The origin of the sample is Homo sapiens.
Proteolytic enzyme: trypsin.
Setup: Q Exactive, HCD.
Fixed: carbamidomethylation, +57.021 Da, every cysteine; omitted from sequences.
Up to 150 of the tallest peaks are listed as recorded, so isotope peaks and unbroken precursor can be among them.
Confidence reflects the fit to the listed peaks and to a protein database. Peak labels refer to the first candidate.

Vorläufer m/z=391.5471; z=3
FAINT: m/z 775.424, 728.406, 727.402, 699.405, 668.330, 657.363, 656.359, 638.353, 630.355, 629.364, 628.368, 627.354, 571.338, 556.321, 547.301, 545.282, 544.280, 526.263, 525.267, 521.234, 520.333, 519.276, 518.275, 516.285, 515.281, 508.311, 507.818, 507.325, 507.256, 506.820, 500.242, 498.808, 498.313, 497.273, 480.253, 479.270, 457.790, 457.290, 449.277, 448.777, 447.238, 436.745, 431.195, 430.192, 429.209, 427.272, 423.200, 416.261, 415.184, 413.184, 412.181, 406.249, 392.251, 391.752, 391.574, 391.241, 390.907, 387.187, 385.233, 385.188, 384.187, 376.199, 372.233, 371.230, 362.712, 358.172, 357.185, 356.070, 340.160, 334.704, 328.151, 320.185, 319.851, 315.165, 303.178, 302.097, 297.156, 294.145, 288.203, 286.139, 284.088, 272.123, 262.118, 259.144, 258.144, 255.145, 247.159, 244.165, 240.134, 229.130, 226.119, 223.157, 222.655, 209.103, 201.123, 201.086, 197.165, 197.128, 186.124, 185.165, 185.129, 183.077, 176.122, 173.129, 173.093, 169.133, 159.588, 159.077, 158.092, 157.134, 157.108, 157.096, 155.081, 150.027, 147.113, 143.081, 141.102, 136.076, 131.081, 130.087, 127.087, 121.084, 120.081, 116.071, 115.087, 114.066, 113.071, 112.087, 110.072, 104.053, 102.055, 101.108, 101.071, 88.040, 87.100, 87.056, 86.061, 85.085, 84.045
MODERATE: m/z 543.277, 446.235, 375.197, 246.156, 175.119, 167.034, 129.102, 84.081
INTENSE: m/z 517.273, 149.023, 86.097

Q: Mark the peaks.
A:
| m/z | ion |
|---|---|
| 175.119 | y1 +R |
| 246.156 | y2 +A |
| 375.197 | y3 +Q[Deamidated] |
| 446.235 | y4 +A |
| 517.273 | y5 +A |
| 630.355 | y6 +I |
| 258.144 | b2 +KE |
| 315.165 | b3 +G |
| 430.192 | b4 +D |
| 543.277 | b5 +L |
| 656.359 | b6 +I |
| 727.402 | b7 +A |
| 157.108 | y1-H2O |
| 158.092 | y1-NH3 |
| 229.130 | y2-NH3 |
| 357.185 | y3-H2O |
| 358.172 | y3-NH3 |
| 429.209 | y4-NH3 |
| 500.242 | y5-NH3 |
| 240.134 | b2-H2O |
| 297.156 | b3-H2O |
| 412.181 | b4-H2O |
| 525.267 | b5-H2O |
| 638.353 | b6-H2O |
| 101.108 | a1 |
| 515.281 | a5 |
| 628.368 | a6 |
| 699.405 | a7 |
| 115.087 | internal-AA-CO |
| 143.081 | internal-AA |
| 157.134 | internal-IA-CO |
| 173.093 | internal-AQ[Deamidated]-CO |
| 185.129 | internal-IA |
| 201.086 | internal-AQ[Deamidated] |
| 272.123 | internal-AAQ[Deamidated] |
| 284.088 | internal-EGD-H2O |
| 286.139 | internal-GDL |
| 302.097 | internal-EGD |
| 415.184 | internal-EGDL |
| 84.045 | immonium E-H2O |
| 84.081 | immonium K-NH3 |
| 86.097 | immonium L/I |
| 88.040 | immonium D |
| 102.055 | immonium E |
| 112.087 | immonium R-NH3 |
| 85.085 | immonium K-NH3 isotope |
| 87.100 | immonium L/I isotope |
| 176.122 | y1 isotope |
| 247.159 | y2 isotope |
| 376.199 | y3 isotope |
| 413.184 | b4-H2O isotope |
| 431.195 | b4 isotope |
| 447.238 | y4 isotope |
| 516.285 | a5 isotope |
| 518.275 | y5 isotope |
| 519.276 | y5 2nd isotope |
| 544.280 | b5 isotope |
| 545.282 | b5 2nd isotope |
| 657.363 | b6 isotope |
| 728.406 | b7 isotope |

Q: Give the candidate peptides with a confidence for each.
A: KEGDLIAAQ[Deamidated]AR
Match probability: 99%

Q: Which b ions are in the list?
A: b2, b3, b4, b5, b6 and b7.

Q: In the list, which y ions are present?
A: y1, y2, y3, y4, y5 and y6.

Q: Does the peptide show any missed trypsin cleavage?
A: Yes; the enzyme missed 1, after K1.

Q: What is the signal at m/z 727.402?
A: m/z 727.402, ion b7, the first 7 residues (KEGDLIA), charge 1+.